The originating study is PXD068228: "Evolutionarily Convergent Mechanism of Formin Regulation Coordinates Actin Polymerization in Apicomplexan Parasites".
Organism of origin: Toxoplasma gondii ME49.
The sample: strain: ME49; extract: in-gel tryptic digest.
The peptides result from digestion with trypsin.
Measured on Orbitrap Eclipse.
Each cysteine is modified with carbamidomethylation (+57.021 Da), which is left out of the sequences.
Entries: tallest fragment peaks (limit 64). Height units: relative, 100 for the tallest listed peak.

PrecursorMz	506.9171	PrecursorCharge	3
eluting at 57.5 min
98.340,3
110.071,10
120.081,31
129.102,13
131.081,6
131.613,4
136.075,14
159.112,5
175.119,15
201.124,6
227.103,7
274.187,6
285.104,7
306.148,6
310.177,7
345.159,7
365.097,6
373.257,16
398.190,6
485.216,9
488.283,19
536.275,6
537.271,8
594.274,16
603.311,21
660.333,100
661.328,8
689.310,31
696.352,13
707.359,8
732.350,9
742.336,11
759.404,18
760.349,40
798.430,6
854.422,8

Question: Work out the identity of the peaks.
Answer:
- 175.119: y1
- 274.187: y2
- 373.257: y3
- 488.283: y4
- 603.311: y5
- 660.333: y6
- 759.404: y7
- 285.104: b2
- 398.190: b3
- 485.216: b4
- 689.310: b6
- 345.159: b6++
- 760.349: b7
- 696.352: b7-CH4SO
- 742.336: b7-H2O
- 732.350: a7
- 201.124: internal LS
- 110.071: imm H
- 120.081: imm F

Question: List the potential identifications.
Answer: HM[Oxidation]LSFGAVGDDVVR (near certain, 99%)

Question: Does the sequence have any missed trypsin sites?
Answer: No.

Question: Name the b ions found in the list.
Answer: b2, b3, b4, b6 and b7.